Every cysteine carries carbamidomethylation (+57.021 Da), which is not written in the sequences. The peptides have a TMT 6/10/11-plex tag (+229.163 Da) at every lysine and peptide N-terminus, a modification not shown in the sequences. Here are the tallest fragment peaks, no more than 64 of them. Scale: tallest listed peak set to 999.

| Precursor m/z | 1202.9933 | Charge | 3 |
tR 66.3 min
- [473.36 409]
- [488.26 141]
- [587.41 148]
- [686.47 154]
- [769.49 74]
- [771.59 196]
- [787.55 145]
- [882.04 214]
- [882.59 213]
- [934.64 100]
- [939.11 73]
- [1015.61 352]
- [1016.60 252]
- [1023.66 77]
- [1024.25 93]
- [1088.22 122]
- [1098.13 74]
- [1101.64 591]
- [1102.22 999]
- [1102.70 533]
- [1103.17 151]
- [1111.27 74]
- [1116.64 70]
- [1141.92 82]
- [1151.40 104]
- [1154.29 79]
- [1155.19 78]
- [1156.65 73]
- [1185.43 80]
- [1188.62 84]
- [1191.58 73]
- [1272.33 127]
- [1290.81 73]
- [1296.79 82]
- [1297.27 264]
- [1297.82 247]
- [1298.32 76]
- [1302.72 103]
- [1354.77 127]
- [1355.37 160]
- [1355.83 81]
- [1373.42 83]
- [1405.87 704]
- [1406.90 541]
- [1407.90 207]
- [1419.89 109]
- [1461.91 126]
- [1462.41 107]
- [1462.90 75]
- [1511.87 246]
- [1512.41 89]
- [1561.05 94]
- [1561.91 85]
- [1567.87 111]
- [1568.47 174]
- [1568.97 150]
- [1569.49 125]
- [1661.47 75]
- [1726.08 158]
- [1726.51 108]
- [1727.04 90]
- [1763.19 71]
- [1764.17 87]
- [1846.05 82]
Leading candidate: EEVVTIDTWMQGLLKPTCLYGQLPK (99%)
Modified residues: only the fixed ones
Monoisotopic mass: 3605.9810 Da
Mass error: -6.3 ppm
Bond coverage: 13 of 24
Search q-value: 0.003
Precursor neutral mass: 3605.958 Da
Interpreted peaks:
- [473.36 409] "y2"
- [488.26 141] "b2"
- [587.41 148] "b3"
- [686.47 154] "b4"
- [769.49 74] "?"
- [771.59 196] "y5"
- [787.55 145] "b5"
- [882.04 214] "y11++"
- [882.59 213] "b6-H2O"
- [934.64 100] "y6"
- [939.11 73] "?"
- [1015.61 352] "b7"
- [1016.60 252] "b7 isotope"
- [1023.66 77] "y14++"
- [1024.25 93] "?"
- [1088.22 122] "?"
- [1098.13 74] "?"
- [1101.64 591] "b15++"
- [1102.22 999] "?"
- [1102.70 533] "?"
- [1103.17 151] "?"
- [1111.27 74] "?"
- [1116.64 70] "b8"
- [1141.92 82] "?"
- [1151.40 104] "?"
- [1154.29 79] "?"
- [1155.19 78] "?"
- [1156.65 73] "?"
- [1185.43 80] "?"
- [1188.62 84] "?"
- [1191.58 73] "b17-H2O++"
- [1272.33 127] "?"
- [1290.81 73] "y9-H2O"
- [1296.79 82] "y18++"
- [1297.27 264] "?"
- [1297.82 247] "?"
- [1298.32 76] "?"
- [1302.72 103] "b9"
- [1354.77 127] "?"
- [1355.37 160] "?"
- [1355.83 81] "?"
- [1373.42 83] "?"
- [1405.87 704] "y10"
- [1406.90 541] "y10 isotope"
- [1407.90 207] "?"
- [1419.89 109] "?"
- [1461.91 126] "?"
- [1462.41 107] "?"
- [1462.90 75] "?"
- [1511.87 246] "?"
- [1512.41 89] "?"
- [1561.05 94] "?"
- [1561.91 85] "?"
- [1567.87 111] "b23++"
- [1568.47 174] "?"
- [1568.97 150] "?"
- [1569.49 125] "?"
- [1661.47 75] "?"
- [1726.08 158] "?"
- [1726.51 108] "?"
- [1727.04 90] "?"
- [1763.19 71] "y11"
- [1764.17 87] "y11 isotope"
- [1846.05 82] "?"

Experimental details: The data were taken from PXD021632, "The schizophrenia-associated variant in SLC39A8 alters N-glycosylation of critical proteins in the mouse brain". Taxon: Mus musculus. Sample details: material: cerebral cortex; time: adult; extract: N-glycopeptides (HILIC and multi-lectin enrichment, PNGase F deglycosylated); fraction: 15. Protease used: trypsin. Fragmentation: CID; instrument: Orbitrap Fusion Lumos. The fragment scans are low resolution (about ±0.5 m/z).